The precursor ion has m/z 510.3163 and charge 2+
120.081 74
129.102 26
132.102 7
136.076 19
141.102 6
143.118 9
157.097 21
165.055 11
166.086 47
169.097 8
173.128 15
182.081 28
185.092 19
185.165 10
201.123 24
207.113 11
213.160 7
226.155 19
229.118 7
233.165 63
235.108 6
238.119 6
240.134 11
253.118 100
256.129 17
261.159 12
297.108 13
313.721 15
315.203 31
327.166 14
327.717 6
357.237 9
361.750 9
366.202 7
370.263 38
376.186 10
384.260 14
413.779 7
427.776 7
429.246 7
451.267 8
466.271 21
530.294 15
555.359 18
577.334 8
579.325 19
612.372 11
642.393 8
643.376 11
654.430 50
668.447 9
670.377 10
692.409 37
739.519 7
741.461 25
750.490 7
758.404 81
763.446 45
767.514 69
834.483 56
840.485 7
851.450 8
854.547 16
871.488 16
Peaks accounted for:
m/z 166.086: y1
m/z 253.118: y2
m/z 366.202: y3
m/z 555.359: b5
m/z 654.430: b6
m/z 327.717: b6(2+)
m/z 767.514: b7
m/z 384.260: b7(2+)
m/z 854.547: b8
m/z 427.776: b8(2+)
m/z 235.108: y2-H2O
m/z 240.134: b2-NH3
m/z 750.490: b7-NH3
m/z 739.519: a7
m/z 120.081: imm. F
Top hit: KQKGIVISF
Posterior probability: 99%
Lower-ranked matches: nothing close
Mods: none; Formula: C48H82N12O12; Calculated monoisotopic mass: 1018.6175 Da; Share of listed intensity explained: 33%

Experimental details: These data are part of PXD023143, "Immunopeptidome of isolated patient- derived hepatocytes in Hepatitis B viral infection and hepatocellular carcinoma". Sampled organism(s): Homo sapiens. Sample details: extract: HLA-I bound peptides (immunoprecipitation). Peptides analyzed as is, no protease digest. MS instrument: Orbitrap Fusion Lumos | fragmentation: HCD.